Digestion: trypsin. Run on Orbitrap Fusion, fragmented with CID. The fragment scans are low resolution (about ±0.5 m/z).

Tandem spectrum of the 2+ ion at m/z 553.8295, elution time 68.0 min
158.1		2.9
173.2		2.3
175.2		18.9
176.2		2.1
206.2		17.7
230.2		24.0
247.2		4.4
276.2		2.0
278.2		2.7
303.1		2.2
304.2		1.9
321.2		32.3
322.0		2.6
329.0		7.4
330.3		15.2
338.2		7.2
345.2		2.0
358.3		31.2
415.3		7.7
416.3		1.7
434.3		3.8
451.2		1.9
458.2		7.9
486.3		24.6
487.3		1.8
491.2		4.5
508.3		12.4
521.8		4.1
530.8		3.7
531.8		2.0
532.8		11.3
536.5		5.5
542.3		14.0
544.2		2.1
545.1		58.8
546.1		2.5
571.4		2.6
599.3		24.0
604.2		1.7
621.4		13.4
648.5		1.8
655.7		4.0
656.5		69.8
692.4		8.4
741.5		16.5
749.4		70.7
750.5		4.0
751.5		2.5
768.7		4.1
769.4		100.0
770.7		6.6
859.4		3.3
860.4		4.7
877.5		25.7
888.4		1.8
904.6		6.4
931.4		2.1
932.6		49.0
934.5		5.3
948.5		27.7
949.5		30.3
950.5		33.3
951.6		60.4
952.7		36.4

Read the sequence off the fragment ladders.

The precursor's neutral mass is 1105.644 Da, given m/z 553.8295 and charge 2+.

Reading the y ions from the C-terminus, with water plus a proton (19.018) as the start:
y1 175.2: +156.2 = R
y2 338.2: +163.0 = Y
y3 451.2: +113.0 = L/I
y4 508.3: +57.1 = G
y5 621.4: +113.1 = L/I
y6 692.4: +71.0 = A
y7 749.4: +57.0 = G
Between the last y ion and the whole peptide (MH+): 357.3 = Q with the terminal +229.16

Stepping through the b ions from the N-terminus, beginning from a proton (1.007):
b1 358.3: +357.3 = Q with the terminal +229.16
b2 415.3: +57.0 = G
b3 486.3: +71.0 = A
b4 599.3: +113.0 = L/I
b5 656.5: +57.2 = G
b6 769.4: +112.9 = L/I
b7 932.6: +163.2 = Y
From the final b ion to the whole peptide (MH+ minus water): 156.0 = R

Answer: the peptide is [TMT6plex]-QGALGIYR, with calculated mass 1105.645 Da. The ladders do not distinguish L from I.

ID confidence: very high
Peak labels:
| m/z | ion |
|---|---|
| 158.1 | y1-NH3 |
| 175.2 | y1 |
| 330.3 | a1 |
| 338.2 | y2 |
| 358.3 | b1 |
| 415.3 | b2 |
| 416.3 | b2 isotope |
| 434.3 | y3-NH3 |
| 451.2 | y3 |
| 458.2 | a3 |
| 486.3 | b3 |
| 487.3 | b3 isotope |
| 491.2 | y4-NH3 |
| 508.3 | y4 |
| 545.1 | precursor-H2O++ |
| 571.4 | a4 |
| 599.3 | b4 |
| 621.4 | y5 |
| 656.5 | b5 |
| 692.4 | y6 |
| 741.5 | a6 |
| 749.4 | y7 |
| 750.5 | y7 isotope |
| 769.4 | b6 |
| 904.6 | a7 |
| 932.6 | b7 |